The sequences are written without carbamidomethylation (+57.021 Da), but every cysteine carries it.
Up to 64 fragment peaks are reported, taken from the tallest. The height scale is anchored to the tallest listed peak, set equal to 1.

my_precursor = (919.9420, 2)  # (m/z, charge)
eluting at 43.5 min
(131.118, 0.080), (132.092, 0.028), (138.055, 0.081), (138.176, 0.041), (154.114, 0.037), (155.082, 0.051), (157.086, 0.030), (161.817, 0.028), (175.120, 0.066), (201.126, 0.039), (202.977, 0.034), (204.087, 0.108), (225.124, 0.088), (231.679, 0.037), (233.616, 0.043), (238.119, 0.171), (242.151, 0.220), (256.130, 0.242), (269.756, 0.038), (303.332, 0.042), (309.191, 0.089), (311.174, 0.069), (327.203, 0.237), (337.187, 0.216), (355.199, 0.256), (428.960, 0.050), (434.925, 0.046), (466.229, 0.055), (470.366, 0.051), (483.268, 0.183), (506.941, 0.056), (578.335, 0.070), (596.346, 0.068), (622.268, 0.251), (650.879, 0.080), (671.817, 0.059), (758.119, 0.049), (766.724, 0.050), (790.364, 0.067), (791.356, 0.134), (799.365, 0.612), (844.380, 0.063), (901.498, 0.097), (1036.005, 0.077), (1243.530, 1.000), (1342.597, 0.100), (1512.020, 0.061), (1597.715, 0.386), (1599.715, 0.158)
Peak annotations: 175.120 y1, 483.268 y5, 1243.530 y12, 622.268 y12^2, 1342.597 y13, 1597.715 y16, 799.365 y16^2, 242.151 b2, 596.346 b6, 790.364 y16-H2O^2, 225.124 b2-NH3, 578.335 b6-H2O, 155.082 internal-PG, 238.119 internal-PGT-H2O, 256.130 internal-PGT, 355.199 internal-PGTV
Proposed sequence: IQPGTVPGCNNSMPGGPR
Probability: 90%
Formula: C75H123N25O25S2; Error: +7.1 ppm; Explained intensity: 62%; Cleavages seen: 5 of 17; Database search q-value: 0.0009; From protein: Phospholipid phosphatase-related protein type 4 (Plppr4, Q7TME0); Location: 506-523; Stretches of unproven order: I1-Q2, P3-T5, P7-M13, P14-P17

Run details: Species: Mus musculus. Conditions of this sample: material: brain tryptic digest; dose: 100 ng peptide injected. Proteolytic enzyme: trypsin. Instrument = Q Exactive; fragmentation = HCD.